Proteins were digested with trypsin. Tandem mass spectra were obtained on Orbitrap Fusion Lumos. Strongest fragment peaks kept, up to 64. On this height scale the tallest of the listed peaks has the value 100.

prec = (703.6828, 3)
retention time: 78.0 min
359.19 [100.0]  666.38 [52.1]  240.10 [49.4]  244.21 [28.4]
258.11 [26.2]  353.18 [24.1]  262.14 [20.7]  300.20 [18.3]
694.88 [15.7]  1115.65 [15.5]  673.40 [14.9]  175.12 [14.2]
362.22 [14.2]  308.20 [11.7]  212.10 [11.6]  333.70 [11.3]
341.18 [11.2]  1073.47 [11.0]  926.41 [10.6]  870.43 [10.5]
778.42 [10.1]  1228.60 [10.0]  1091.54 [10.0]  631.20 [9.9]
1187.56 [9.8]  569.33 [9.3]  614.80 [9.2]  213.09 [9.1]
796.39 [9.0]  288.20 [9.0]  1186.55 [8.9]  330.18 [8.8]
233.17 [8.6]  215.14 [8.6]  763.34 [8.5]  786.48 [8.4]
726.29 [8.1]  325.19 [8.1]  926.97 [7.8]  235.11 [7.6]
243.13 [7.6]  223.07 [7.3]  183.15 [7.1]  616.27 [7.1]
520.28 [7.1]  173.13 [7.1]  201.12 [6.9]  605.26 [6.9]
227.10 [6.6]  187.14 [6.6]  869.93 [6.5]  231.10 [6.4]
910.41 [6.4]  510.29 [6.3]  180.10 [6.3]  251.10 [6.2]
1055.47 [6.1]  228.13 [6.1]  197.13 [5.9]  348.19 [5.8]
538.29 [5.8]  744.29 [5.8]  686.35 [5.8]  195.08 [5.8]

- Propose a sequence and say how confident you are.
  EQLFSIYHDFYPPIPDK
ID confidence: 0.99

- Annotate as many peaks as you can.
  359.19 (y3) | 666.38 (y6) | 240.10 (b2-H2O) | 258.11 (b2) | 353.18 (b3-H2O) | 262.14 (y2) | 308.20 (internal-PPI) | 333.70 (y6 2+) | 341.18 (y3-H2O) | 870.43 (y14 2+ isotope) | 1228.60 (y10) | 1091.54 (y9) | 569.33 (y5) | 614.80 (y10 2+) | 213.09 (internal-PD) | 796.39 (y13 2+) | 330.18 (internal-LFS-H2O) | 235.11 (internal-FS) | 520.28 (internal-PPIPD) | 173.13 (internal-SI-CO) | 201.12 (internal-SI) | 869.93 (y14 2+) | 180.10 (y3 2+) | 348.19 (internal-LFS)

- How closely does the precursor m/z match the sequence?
  Calculation gives m/z 703.6824, hence an error of +0.5 ppm.

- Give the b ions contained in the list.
  b2.